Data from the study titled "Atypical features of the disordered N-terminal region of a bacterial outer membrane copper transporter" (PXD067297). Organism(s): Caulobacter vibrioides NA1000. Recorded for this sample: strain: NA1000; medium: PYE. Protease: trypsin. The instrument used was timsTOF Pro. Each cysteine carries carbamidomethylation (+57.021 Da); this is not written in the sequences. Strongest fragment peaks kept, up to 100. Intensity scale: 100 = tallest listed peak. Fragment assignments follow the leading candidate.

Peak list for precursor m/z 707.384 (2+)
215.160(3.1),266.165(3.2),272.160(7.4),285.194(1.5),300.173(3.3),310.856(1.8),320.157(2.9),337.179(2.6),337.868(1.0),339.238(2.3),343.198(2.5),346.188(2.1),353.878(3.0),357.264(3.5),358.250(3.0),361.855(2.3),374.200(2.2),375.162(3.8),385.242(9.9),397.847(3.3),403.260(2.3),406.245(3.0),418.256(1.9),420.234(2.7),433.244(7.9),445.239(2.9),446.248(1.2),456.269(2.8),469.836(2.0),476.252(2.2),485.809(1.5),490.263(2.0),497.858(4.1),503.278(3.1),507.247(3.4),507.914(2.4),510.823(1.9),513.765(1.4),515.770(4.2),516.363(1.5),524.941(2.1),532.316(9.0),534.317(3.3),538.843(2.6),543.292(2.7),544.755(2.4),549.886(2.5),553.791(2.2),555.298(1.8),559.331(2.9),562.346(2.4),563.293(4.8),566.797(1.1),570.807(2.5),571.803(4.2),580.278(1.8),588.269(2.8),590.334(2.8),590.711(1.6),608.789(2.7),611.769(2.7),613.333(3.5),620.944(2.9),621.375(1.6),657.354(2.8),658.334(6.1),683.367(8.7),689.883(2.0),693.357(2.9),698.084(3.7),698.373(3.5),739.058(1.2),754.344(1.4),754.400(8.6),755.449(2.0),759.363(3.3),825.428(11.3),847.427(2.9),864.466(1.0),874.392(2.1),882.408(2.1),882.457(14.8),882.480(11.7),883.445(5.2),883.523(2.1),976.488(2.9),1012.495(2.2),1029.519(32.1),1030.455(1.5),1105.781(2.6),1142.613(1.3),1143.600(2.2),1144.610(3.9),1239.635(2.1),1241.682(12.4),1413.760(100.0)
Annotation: y4 555.30 | y5 +Q 683.37 | y6 +A 754.40 | y7 +A 825.43 | y8 +G 882.46 | y9 +F 1029.52 | y10 +L 1142.61 | y10++ 571.80 | y11 +V 1241.68 | b3 +TAV 272.16 | b4 +L 385.24 | b5 +F 532.32 | b12 1239.64 | y9-NH3 1012.50 | y10-NH3++ 563.29 | precursor-H2O++ 698.37 | precursor 1413.76
Assignment: TAVLFGAAQDHKR
Conf.: high, 99%
Molecular formula: C62H100N20O18
Theoretical neutral mass: 1412.7524 Da
Intensity explained: 52%
Bonds covered: 9 of 12
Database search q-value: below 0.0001
Protein: Phosphoribosylamine--glycine ligase (purD, Q9ABD2)
Location: 205-217
Protein's organism: Caulobacter vibrioides
Observed mass: 1412.753 Da
Order not shown by the fragments: T1-A2, D10-K12